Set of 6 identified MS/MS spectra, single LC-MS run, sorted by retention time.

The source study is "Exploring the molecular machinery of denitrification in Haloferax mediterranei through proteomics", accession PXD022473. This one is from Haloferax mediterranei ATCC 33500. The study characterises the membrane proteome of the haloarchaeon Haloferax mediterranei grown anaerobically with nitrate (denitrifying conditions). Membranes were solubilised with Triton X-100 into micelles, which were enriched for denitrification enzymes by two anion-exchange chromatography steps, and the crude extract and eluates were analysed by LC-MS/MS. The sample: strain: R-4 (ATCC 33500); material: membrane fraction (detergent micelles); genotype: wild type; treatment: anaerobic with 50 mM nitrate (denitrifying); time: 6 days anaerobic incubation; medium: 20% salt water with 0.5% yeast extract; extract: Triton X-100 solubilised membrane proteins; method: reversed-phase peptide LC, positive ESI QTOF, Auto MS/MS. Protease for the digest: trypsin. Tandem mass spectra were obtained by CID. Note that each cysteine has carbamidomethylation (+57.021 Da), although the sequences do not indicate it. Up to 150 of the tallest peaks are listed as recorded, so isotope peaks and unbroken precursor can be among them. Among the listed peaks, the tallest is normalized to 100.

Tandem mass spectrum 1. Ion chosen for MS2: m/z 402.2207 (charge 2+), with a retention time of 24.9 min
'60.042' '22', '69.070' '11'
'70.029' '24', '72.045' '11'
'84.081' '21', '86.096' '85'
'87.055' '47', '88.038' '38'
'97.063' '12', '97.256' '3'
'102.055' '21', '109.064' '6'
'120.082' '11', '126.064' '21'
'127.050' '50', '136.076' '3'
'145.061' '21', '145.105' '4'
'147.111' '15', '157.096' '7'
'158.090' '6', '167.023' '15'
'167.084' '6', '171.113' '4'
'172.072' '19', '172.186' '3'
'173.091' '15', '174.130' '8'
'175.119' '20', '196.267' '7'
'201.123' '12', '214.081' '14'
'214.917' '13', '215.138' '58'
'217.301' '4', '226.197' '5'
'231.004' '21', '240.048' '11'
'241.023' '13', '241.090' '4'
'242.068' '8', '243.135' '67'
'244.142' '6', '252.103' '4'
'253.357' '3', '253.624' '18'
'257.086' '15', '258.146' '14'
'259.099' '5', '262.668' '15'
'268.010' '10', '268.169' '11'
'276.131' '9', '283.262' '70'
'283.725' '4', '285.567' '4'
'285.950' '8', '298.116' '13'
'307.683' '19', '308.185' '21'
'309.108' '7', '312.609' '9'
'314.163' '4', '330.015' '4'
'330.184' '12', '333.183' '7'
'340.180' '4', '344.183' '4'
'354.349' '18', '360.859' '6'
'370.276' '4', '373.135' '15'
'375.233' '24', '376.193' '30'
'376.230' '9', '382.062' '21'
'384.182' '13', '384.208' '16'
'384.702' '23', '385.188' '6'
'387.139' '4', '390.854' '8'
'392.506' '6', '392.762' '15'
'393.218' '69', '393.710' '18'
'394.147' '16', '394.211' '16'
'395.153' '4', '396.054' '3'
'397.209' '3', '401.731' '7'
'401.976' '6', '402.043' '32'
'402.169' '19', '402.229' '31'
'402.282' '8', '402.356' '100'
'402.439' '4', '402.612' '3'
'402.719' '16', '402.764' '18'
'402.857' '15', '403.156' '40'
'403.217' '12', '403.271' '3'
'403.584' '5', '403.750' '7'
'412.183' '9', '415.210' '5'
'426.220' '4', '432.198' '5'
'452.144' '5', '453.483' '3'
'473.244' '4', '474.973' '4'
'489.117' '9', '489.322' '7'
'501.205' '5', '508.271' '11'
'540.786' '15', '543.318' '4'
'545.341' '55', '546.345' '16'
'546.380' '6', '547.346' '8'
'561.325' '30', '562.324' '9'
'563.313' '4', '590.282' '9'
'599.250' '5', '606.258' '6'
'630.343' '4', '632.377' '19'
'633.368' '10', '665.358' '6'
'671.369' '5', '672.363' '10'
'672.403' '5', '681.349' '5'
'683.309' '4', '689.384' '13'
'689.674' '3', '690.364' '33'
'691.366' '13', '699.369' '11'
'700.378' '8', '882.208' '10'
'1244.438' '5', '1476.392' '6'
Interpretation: NGSGLSIR
Reliability: near certain
Bonds covered: 5 of 7
Annotation: y1 at 175.119, y3 at 375.233, y5 at 545.341, y6 at 632.377, y7 at 689.384, b2 at 172.072, b3 at 259.099, y1-NH3 at 158.090, y6-H2O^2 at 307.683, y7-NH3 at 672.363, b3-H2O at 241.090, b4-H2O at 298.116, b5-NH3 at 412.183, a1 at 87.055, parent-H2O^2 at 393.218, parent-NH3^2 at 393.710, internal-SGL at 258.146, Imm-L/I at 86.096, parent-NH3^2 iso1 at 394.211, y5 iso1 at 546.345, y5 iso2 at 547.346

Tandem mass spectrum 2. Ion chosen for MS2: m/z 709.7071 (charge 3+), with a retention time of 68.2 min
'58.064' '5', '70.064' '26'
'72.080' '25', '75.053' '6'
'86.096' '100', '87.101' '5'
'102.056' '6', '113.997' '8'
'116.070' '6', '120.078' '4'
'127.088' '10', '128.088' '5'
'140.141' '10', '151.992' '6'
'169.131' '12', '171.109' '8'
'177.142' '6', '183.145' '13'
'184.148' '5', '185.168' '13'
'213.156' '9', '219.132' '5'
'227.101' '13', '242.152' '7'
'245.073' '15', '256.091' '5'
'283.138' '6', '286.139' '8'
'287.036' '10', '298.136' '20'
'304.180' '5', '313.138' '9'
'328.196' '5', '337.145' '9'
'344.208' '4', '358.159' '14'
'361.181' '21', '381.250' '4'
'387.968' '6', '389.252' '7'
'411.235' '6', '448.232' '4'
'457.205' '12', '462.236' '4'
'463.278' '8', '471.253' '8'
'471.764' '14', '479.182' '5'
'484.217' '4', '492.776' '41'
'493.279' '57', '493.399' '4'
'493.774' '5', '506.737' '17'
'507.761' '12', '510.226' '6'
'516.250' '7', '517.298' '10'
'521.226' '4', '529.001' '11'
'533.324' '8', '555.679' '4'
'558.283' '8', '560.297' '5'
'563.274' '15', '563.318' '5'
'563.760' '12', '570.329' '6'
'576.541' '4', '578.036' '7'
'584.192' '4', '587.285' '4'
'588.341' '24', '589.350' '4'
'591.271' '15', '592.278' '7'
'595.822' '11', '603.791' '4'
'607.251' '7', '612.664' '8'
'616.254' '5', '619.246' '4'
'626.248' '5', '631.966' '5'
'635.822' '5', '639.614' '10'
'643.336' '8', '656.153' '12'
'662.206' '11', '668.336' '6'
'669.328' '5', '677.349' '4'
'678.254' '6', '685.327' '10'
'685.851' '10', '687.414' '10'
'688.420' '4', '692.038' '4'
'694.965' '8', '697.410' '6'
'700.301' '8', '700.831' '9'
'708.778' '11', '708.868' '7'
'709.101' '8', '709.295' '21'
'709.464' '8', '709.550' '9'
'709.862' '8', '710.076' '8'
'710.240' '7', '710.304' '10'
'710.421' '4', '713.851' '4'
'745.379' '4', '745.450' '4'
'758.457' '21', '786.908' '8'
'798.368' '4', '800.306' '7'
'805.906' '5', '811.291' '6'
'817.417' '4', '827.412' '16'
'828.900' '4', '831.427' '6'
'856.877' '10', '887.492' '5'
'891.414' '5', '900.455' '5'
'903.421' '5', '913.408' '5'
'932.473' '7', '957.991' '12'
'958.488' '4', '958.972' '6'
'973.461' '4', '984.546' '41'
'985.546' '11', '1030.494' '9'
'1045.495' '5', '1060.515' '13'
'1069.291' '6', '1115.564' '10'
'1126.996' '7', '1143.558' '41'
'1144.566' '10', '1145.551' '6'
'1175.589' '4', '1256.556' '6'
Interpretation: VLDSDREQSLPEAVAQTIR
Reliability: very likely
Bonds covered: 10 of 18
Annotation: y3 at 389.252, y5 at 588.341, y6 at 687.414, y6^2 at 344.208, y7 at 758.457, y8 at 887.492, y9 at 984.546, y9^2 at 492.776, y16^2 at 900.455, y17^2 at 957.991, b2 at 213.156, b9 at 1030.494, b10 at 1143.558, b12^2 at 685.327, b15^2 at 805.906, y5-H2O at 570.329, b6-H2O at 668.336, b6-NH3 at 669.328, b7-NH3 at 798.368, b9-H2O^2 at 506.737, b10-H2O^2 at 563.274, a2 at 185.168, a10 at 1115.564, internal-AVA at 242.152, Imm-P at 70.064, Imm-V at 72.080, Imm-L/I at 86.096, Imm-E at 102.056, Imm-L/I iso1 at 87.101, y6 iso1 at 688.420, y17^2 iso1 at 958.488, y9 iso1 at 985.546, b10 iso1 at 1144.566

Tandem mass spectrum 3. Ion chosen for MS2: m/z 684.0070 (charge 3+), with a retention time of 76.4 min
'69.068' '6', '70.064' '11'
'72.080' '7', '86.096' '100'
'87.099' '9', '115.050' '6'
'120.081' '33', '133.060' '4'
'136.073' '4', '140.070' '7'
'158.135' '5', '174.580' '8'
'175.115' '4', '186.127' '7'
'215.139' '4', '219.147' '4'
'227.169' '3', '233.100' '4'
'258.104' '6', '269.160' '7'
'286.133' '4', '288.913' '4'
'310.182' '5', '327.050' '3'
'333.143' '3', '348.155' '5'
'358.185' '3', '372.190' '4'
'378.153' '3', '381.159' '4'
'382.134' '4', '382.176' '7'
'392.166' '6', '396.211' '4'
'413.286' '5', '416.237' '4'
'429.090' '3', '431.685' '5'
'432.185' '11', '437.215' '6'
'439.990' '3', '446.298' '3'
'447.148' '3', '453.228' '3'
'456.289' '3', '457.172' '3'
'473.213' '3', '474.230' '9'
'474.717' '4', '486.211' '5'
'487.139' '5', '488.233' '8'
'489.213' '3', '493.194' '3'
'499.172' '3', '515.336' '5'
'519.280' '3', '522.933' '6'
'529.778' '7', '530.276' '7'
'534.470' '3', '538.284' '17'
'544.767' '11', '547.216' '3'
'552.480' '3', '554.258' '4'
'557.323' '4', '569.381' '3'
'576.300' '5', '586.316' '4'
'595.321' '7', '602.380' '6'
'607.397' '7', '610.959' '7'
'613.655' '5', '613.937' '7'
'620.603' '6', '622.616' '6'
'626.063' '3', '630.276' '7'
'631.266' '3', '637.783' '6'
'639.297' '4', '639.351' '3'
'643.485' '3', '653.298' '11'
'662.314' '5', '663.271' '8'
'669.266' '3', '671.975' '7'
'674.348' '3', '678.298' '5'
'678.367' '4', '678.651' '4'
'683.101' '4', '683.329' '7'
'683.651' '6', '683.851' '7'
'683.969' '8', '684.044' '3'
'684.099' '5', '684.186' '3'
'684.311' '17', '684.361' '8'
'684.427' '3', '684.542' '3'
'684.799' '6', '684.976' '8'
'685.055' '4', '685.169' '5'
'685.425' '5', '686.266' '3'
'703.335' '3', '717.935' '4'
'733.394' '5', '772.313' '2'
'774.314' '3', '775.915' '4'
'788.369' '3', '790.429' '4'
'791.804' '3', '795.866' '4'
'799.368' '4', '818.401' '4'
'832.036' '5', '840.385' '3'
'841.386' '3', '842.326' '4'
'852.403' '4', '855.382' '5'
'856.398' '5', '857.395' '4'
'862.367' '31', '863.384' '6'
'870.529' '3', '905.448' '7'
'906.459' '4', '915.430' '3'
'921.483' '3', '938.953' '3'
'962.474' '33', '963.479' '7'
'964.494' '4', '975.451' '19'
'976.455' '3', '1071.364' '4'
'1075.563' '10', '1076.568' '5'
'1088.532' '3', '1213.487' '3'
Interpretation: ARDEGFDAILGDGGTESVLK
Reliability: very likely
Bonds covered: 7 of 19
Annotation: y4 at 446.298, y7 at 733.394, y8 at 790.429, y9 at 905.448, y9^2 at 453.228, y10 at 962.474, y11 at 1075.563, y11^2 at 538.284, b8 at 862.367, b8^2 at 431.685, b9 at 975.451, b9^2 at 488.233, b10 at 1088.532, b10^2 at 544.767, y4-NH3^2 at 215.139, y5-H2O at 557.323, y11-NH3^2 at 529.778, y12-NH3^2 at 586.316, b7-NH3 at 774.314, internal-GG at 115.050, Imm-V at 72.080, Imm-L/I at 86.096, Imm-F at 120.081, Imm-L/I iso1 at 87.099, y11-NH3^2 iso1 at 530.276, y9 iso1 at 906.459, y10 iso1 at 963.479, b9 iso1 at 976.455, y11 iso1 at 1076.568

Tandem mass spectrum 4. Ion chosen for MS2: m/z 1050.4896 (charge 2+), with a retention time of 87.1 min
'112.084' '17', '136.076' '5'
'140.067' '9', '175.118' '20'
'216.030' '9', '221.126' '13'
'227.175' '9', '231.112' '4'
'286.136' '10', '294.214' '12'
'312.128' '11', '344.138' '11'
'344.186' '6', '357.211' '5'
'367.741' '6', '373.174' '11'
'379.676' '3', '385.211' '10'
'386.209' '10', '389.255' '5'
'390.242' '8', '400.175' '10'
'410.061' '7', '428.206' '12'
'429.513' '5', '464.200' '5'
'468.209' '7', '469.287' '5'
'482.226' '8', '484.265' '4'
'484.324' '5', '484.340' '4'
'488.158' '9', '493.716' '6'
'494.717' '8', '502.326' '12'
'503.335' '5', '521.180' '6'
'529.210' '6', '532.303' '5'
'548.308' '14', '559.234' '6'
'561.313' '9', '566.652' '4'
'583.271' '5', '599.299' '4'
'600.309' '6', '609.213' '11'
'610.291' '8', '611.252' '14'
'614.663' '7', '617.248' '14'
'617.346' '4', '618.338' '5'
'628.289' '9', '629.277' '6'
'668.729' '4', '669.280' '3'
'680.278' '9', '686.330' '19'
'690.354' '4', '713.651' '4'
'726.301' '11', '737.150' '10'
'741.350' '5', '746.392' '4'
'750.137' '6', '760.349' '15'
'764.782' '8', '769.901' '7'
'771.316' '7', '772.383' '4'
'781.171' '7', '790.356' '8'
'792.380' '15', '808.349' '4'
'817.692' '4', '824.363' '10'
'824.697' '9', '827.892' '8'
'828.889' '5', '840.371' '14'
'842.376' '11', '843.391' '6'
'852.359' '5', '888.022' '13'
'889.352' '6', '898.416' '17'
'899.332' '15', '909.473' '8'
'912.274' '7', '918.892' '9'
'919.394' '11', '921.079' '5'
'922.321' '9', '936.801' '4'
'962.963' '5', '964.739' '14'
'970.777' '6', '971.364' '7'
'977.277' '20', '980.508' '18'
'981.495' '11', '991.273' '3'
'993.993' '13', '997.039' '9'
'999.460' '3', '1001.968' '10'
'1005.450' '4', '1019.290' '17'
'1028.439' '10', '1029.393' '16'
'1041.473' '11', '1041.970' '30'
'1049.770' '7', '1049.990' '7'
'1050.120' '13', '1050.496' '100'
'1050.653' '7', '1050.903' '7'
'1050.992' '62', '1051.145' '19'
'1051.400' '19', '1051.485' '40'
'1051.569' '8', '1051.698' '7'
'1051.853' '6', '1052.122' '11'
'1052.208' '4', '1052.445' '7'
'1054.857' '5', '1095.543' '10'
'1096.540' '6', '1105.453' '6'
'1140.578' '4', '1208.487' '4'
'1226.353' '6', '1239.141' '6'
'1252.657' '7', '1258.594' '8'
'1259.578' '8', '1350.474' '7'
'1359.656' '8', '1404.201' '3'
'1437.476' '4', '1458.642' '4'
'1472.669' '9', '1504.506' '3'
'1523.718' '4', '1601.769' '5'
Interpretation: VGVENEDVYDAYEDLITR
Reliability: very likely
Bonds covered: 10 of 17
Annotation: y1 at 175.118, y3 at 389.255, y4 at 502.326, y6 at 746.392, y7 at 909.473, y8 at 980.508, y9 at 1095.543, y10 at 1258.594, y12 at 1472.669, b4 at 385.211, b6 at 628.289, b8 at 842.376, b9 at 1005.450, y4-H2O at 484.324, y13-H2O^2 at 792.380, b5-NH3 at 482.226, b6-H2O at 610.291, b7-NH3 at 726.301, b8-H2O at 824.363, a4 at 357.211, parent-H2O^2 at 1041.473, parent-NH3^2 at 1041.970, internal-ENED at 488.158, Imm-Y at 136.076, y9 iso1 at 1096.540

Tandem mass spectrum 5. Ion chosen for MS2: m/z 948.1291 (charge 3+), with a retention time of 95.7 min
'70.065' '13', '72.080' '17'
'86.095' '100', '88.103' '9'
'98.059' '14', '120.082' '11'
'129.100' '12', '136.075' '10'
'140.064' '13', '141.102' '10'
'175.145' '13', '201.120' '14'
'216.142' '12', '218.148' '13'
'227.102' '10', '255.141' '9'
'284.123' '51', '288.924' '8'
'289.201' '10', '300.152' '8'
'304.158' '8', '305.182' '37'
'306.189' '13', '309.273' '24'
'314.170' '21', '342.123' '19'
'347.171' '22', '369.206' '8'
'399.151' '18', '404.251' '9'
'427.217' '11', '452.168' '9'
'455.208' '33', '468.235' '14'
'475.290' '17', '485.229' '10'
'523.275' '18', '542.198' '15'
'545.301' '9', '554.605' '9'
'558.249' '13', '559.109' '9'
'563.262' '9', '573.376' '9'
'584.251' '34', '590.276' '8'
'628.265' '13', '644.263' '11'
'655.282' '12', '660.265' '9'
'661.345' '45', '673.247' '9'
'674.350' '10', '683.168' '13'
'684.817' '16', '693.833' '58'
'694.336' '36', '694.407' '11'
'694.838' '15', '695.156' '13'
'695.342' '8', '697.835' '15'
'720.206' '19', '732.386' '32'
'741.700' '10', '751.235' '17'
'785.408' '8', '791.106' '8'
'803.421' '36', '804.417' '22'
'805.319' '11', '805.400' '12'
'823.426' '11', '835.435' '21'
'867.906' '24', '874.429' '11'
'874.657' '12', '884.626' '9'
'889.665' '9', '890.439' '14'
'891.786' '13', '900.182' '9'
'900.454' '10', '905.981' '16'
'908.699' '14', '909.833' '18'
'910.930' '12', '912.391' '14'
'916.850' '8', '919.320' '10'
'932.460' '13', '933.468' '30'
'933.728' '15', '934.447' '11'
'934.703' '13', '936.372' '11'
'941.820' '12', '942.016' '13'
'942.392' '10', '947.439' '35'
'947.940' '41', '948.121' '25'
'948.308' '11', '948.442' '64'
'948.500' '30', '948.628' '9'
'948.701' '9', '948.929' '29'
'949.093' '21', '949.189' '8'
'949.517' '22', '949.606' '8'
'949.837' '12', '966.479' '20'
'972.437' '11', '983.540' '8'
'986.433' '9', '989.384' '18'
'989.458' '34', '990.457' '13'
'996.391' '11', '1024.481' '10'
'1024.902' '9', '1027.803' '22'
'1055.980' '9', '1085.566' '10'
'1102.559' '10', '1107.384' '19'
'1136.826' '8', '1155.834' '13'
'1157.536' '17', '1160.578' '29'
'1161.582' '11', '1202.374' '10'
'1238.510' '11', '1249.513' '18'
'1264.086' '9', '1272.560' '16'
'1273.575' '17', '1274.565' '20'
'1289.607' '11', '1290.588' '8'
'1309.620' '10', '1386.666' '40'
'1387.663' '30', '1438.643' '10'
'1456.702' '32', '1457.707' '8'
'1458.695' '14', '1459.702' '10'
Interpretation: LAVNFEEADPADLAPEDLEAAGEAVSAK
Reliability: near certain
Bonds covered: 18 of 27
Annotation: y2 at 218.148, y3 at 305.182, y4 at 404.251, y5 at 475.290, y7 at 661.345, y8 at 732.386, y9 at 803.421, y10 at 932.460, y11^2 at 523.275, y12 at 1160.578, y13 at 1289.607, y14 at 1386.666, y14^2 at 693.833, b5 at 545.301, b6 at 674.350, b8 at 874.429, b9 at 989.458, b11 at 1157.536, b12 at 1272.560, b14 at 1456.702, y1-H2O at 129.100, y2-NH3 at 201.120, y9-H2O at 785.408, b9-NH3 at 972.437, parent^3 at 948.121, internal-ADP at 284.123, internal-ADL at 300.152, internal-LEA at 314.170, internal-DPAD at 399.151, internal-PEDL at 455.208, internal-PEDLE at 584.251, Imm-P at 70.065, Imm-V at 72.080, Imm-L/I at 86.095, Imm-F at 120.082, y14^2 iso1 at 694.336, y14^2 iso2 at 694.838, y14^2 iso3 at 695.342, b9 iso1 at 990.457, y12 iso1 at 1161.582, y14 iso1 at 1387.663, b14 iso1 at 1457.707

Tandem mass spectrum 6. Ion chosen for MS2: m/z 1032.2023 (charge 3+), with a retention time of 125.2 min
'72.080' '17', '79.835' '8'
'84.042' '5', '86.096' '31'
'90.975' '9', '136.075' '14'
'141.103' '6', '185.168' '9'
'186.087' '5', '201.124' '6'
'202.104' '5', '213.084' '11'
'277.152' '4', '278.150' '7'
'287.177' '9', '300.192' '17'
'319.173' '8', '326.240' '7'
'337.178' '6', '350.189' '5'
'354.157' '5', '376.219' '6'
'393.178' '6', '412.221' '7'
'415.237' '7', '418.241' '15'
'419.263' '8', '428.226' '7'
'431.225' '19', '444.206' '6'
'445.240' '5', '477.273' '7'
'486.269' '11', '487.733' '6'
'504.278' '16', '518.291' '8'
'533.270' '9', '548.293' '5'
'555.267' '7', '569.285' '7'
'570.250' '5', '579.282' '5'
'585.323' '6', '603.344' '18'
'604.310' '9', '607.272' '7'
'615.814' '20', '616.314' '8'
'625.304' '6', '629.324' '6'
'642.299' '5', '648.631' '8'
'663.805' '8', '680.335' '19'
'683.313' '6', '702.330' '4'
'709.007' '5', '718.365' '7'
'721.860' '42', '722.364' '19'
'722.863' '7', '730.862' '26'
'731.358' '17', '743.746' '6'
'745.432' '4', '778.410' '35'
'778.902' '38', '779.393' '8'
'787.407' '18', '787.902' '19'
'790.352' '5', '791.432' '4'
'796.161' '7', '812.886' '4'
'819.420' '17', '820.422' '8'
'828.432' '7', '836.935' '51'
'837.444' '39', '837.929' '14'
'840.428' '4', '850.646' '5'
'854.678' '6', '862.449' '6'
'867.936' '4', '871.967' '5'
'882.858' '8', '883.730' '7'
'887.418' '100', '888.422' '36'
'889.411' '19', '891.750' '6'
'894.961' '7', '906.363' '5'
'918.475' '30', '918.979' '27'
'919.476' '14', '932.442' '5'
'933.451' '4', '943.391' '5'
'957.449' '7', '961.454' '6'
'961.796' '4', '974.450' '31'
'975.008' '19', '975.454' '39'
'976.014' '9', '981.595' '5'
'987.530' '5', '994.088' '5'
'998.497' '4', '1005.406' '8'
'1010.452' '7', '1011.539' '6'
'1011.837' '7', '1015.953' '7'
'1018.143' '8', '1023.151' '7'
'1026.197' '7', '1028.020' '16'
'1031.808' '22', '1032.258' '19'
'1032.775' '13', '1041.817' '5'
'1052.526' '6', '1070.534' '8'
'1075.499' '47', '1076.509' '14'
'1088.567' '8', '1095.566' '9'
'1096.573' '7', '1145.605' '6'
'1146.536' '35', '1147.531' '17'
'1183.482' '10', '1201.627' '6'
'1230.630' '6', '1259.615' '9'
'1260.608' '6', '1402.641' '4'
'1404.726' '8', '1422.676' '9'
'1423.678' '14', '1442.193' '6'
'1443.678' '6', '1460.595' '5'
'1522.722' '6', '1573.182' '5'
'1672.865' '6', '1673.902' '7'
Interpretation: LVSGFVDTPATAAETLVYLATSPDAADVSGR
Reliability: very likely
Bonds covered: 19 of 30
Annotation: y3 at 319.173, y4 at 418.241, y5 at 533.270, y6 at 604.310, y8 at 790.352, y9 at 887.418, y9^2 at 444.206, y10 at 974.450, y10^2 at 487.733, y11 at 1075.499, y12 at 1146.536, y13 at 1259.615, y14 at 1422.676, b3 at 300.192, b5 at 504.278, b6 at 603.344, b7 at 718.365, b8 at 819.420, b10 at 987.530, b11 at 1088.567, b13 at 1230.630, b17 at 1672.865, b5-H2O at 486.269, b11-H2O at 1070.534, a2 at 185.168, a8 at 791.432, parent-H2O^3 at 1026.197, internal-LVY at 376.219, Imm-V at 72.080, Imm-L/I at 86.096, Imm-Y at 136.075, b8 iso1 at 820.422, y9 iso1 at 888.422, y11 iso1 at 1076.509, y12 iso1 at 1147.531, y13 iso1 at 1260.608, y14 iso1 at 1423.678